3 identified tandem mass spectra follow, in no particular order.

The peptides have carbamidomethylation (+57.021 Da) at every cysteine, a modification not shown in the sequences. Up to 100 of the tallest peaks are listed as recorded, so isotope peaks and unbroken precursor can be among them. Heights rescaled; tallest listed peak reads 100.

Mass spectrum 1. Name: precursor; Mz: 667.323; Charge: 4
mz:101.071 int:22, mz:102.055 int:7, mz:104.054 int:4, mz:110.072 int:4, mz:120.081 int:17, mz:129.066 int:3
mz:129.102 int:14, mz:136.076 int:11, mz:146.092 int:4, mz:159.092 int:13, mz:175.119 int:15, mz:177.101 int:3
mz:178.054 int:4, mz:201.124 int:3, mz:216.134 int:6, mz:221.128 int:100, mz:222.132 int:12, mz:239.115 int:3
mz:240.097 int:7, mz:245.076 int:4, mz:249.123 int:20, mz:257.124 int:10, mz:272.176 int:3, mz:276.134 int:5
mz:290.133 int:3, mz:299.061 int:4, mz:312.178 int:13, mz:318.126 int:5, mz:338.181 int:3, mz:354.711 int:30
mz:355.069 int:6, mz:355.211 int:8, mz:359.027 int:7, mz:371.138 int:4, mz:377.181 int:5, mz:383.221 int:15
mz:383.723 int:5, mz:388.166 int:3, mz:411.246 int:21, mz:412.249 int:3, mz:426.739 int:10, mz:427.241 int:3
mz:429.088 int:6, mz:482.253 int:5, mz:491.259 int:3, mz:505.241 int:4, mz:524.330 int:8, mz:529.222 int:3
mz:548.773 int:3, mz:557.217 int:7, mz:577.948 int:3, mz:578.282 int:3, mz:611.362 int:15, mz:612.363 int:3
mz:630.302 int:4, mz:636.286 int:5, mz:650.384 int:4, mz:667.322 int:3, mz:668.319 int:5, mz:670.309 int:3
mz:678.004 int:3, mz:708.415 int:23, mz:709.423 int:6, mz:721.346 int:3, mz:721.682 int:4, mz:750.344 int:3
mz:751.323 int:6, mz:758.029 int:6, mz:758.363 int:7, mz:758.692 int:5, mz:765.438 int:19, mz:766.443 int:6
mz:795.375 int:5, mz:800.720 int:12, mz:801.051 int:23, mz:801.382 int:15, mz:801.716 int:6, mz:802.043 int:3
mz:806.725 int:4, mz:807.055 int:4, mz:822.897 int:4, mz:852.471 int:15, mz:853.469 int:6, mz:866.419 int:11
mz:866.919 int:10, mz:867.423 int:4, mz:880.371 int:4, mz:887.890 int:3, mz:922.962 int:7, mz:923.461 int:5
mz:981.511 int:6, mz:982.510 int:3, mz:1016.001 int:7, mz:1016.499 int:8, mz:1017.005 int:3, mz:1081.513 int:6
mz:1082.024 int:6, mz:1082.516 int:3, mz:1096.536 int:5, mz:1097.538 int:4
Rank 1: TFQQMWISKQEYDESGPSIVHR (confident)
Assignments:
Imm-Q: 101.071
Imm-E: 102.055
Imm-M: 104.054
Imm-H: 110.072
Imm-F: 120.081
Imm-Y: 136.076
Imm-W: 159.092
y1: 175.119
internal IS: 201.124
internal SK: 216.134
a2: 221.128
a2 isotope: 222.132
internal DE: 245.076
b2: 249.123
internal QQ: 257.124
internal FQ: 276.134
internal MW-CO: 290.133
y2: 312.178
internal MW: 318.126
y6²⁺: 354.711
y6²⁺ isotope: 355.211
b3: 377.181
y7²⁺: 383.221
y7²⁺ isotope: 383.723
internal QQM: 388.166
y3: 411.246
y3 isotope: 412.249
y8²⁺: 426.739
y8²⁺ isotope: 427.241
y9-H2O²⁺: 482.253
y9²⁺: 491.259
b4: 505.241
y4: 524.330
y10²⁺: 548.773
y15³⁺: 577.948
y15³⁺ isotope: 578.282
y5: 611.362
y5 isotope: 612.363
y11²⁺: 630.302
b5: 636.286
precursor⁴⁺: 667.322
y6: 708.415
y6 isotope: 709.423
y18³⁺: 721.346
y18³⁺ isotope: 721.682
y13-NH3²⁺: 750.344
y7: 765.438
y7 isotope: 766.443
y20³⁺: 806.725
y20³⁺ isotope: 807.055
y14²⁺: 822.897
y8: 852.471
y8 isotope: 853.469
y15²⁺: 866.419
y15²⁺ isotope: 866.919
y15²⁺ 2nd isotope: 867.423
y16²⁺: 922.962
y16²⁺ isotope: 923.461
y9: 981.511
y9 isotope: 982.510
y17²⁺: 1016.001
y17²⁺ isotope: 1016.499
y17²⁺ 2nd isotope: 1017.005
y18²⁺: 1081.513
y18²⁺ isotope: 1082.024
y18²⁺ 2nd isotope: 1082.516
y10: 1096.536
y10 isotope: 1097.538

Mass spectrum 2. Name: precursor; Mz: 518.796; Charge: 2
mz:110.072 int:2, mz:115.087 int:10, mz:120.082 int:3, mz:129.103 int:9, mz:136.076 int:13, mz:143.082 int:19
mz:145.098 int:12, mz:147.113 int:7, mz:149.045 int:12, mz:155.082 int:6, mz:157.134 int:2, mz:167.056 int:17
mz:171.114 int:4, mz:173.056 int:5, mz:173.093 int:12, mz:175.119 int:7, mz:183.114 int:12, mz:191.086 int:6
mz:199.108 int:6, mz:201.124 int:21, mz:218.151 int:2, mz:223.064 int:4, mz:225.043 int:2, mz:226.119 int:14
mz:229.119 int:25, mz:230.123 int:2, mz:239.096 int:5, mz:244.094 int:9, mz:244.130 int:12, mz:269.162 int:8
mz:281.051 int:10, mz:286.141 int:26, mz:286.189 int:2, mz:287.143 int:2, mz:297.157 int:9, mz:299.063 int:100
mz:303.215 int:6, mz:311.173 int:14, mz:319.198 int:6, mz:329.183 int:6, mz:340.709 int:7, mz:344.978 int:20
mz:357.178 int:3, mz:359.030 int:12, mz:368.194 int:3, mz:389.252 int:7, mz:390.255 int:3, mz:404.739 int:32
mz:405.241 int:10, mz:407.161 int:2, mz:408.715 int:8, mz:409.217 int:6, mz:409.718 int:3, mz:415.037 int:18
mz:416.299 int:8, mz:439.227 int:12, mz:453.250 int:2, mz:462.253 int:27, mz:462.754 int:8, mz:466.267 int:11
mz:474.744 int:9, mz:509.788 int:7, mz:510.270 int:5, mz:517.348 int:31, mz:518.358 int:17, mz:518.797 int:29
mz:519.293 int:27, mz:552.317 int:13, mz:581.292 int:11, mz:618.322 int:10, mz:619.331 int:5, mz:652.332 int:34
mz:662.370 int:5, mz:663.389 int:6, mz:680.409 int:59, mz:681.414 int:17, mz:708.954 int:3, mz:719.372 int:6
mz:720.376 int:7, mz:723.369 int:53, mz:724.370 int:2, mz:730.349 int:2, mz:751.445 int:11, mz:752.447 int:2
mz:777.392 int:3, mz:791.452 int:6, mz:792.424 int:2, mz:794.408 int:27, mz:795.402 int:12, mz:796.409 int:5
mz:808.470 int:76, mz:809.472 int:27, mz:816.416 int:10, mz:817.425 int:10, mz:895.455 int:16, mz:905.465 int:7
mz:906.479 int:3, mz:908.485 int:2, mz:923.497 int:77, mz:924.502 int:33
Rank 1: IDGAYTIRK (confident)
Organism: Homo sapiens
Assignments:
y1-H2O: 129.103
Imm-Y: 136.076
y1: 147.113
a2: 201.124
b2: 229.119
b2 isotope: 230.123
internal DGA: 244.094
b3: 286.141
y2-NH3: 286.189
b3 isotope: 287.143
y2: 303.215
a4: 329.183
y5²⁺: 340.709
b4: 357.178
y7²⁺: 404.739
y7²⁺ isotope: 405.241
y3: 416.299
y8-H2O²⁺: 453.250
y8²⁺: 462.253
y8²⁺ isotope: 462.754
precursor-H2O²⁺: 509.788
precursor²⁺: 518.797
precursor²⁺ isotope: 519.293
y5-NH3: 663.389
y5: 680.409
y5 isotope: 681.414
y6: 751.445
y6 isotope: 752.447
y7: 808.470
y7 isotope: 809.472
y8: 923.497
y8 isotope: 924.502

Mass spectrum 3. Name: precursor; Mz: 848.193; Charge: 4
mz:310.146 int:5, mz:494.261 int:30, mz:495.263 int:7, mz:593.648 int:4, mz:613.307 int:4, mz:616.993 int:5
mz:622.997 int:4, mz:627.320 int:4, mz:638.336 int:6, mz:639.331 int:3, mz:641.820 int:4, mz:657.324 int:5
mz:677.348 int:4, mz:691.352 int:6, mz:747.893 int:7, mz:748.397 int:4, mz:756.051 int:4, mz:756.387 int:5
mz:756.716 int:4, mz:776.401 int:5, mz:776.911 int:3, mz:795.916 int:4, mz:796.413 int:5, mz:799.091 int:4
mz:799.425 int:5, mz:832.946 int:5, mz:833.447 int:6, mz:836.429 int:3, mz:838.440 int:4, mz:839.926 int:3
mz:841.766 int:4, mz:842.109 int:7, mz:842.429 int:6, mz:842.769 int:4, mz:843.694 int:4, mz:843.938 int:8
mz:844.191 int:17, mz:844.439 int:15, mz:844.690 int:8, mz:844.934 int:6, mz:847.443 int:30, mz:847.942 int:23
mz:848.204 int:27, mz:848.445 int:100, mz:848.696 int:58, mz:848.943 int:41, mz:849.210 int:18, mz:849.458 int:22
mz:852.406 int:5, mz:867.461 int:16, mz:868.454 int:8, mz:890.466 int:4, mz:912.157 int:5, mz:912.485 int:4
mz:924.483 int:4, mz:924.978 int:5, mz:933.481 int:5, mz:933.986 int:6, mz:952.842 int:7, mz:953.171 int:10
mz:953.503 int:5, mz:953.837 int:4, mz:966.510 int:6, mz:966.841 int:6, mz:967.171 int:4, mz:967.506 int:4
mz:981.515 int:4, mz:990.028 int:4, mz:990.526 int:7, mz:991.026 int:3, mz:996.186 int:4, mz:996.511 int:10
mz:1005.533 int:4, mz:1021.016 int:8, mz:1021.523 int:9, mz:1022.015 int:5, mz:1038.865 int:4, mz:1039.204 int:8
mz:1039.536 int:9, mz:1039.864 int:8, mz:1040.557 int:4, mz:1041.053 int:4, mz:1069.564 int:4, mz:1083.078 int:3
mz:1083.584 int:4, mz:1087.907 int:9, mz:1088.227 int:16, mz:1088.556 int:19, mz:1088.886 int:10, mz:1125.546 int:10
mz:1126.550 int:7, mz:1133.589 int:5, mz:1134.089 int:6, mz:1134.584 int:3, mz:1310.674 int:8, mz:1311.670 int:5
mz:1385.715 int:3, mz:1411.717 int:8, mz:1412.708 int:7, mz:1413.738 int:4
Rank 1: KFEEPRPGFHGVLGINSITGKEEPLYPSYK (confident)
Organism: Homo sapiens
Assignments:
y4: 494.261
y4 isotope: 495.263
b16³⁺: 593.648
b10²⁺: 613.307
y10²⁺: 627.320
b11²⁺: 641.820
y5: 657.324
b12²⁺: 691.352
b13²⁺: 747.893
b13²⁺ isotope: 748.397
b14²⁺: 776.401
b15²⁺: 832.946
b15²⁺ isotope: 833.447
b23³⁺: 841.766
precursor-H2O⁴⁺: 843.694
precursor-NH3⁴⁺: 843.938
precursor-NH3⁴⁺ isotope: 844.191
precursor-NH3⁴⁺ 2nd isotope: 844.439
precursor-NH3⁴⁺ 3rd isotope: 844.690
y7: 867.461
y24³⁺: 868.454
b17-H2O²⁺: 924.483
b17-NH3²⁺: 924.978
b17²⁺: 933.481
b17²⁺ isotope: 933.986
y26³⁺: 952.842
y26³⁺ isotope: 953.171
y26³⁺ 2nd isotope: 953.503
y26³⁺ 3rd isotope: 953.837
b18-NH3²⁺: 981.515
b18²⁺: 990.028
b18²⁺ isotope: 990.526
b18²⁺ 2nd isotope: 991.026
y8: 996.511
y28³⁺: 1038.865
y28³⁺ isotope: 1039.204
y28³⁺ 2nd isotope: 1039.536
y28³⁺ 3rd isotope: 1039.864
b19²⁺: 1040.557
b19²⁺ isotope: 1041.053
y20²⁺: 1083.078
y20²⁺ isotope: 1083.584
y29³⁺: 1087.907
y9: 1125.546
y9 isotope: 1126.550
y11: 1310.674
y11 isotope: 1311.670
y12: 1411.717

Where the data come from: Sample from Homo sapiens. Tandem mass spectra were obtained by HCD.